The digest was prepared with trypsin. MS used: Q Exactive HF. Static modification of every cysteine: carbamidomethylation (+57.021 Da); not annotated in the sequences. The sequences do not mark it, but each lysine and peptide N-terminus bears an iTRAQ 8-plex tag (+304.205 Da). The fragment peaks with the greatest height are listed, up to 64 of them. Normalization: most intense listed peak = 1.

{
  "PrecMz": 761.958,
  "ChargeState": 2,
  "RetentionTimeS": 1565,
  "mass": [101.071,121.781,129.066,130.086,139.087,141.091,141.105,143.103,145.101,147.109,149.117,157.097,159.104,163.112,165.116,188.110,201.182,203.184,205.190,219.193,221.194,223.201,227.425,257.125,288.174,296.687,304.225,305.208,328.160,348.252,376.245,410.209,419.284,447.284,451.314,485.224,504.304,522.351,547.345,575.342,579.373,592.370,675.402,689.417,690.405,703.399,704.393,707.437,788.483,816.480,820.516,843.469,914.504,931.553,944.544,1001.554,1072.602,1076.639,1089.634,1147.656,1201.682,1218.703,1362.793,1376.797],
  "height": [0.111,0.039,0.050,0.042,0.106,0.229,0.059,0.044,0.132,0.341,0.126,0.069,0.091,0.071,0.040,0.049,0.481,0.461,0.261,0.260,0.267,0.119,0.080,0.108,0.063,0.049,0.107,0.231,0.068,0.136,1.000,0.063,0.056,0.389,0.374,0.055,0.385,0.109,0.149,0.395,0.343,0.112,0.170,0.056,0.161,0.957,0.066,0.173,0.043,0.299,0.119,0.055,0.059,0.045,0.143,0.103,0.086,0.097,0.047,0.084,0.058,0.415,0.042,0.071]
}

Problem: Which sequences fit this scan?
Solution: AAGAQIQGAK
Probability: 99%

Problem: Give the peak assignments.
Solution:
ion	m/z
y1	451.314
y2	522.351
y3	579.373
y4	707.437
y5	820.516
y8	1076.639
y9	1147.656
b1	376.245
b2	447.284
b3	504.304
b4	575.342
b5	703.399
b6	816.480
b7	944.544
b8	1001.554
b9	1072.602
y4-H2O	689.417
y4-NH3	690.405
y6-NH3	931.553
a1	348.252
a2	419.284
a4	547.345
a5	675.402
a6	788.483
int(AG)	129.066
int(GAQ)	257.125
int(AGAQ)	328.160
immonium Q	101.071
intact tag	305.208

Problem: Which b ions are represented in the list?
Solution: b1, b2, b3, b4, b5, b6, b7, b8 and b9.

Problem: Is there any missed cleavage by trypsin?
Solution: Missed sites: 0.

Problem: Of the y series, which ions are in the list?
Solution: y1, y2, y3, y4, y5, y8 and y9.

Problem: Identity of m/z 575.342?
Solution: m/z 575.342: b4, the first 4 residues (AAGA), charge 1+.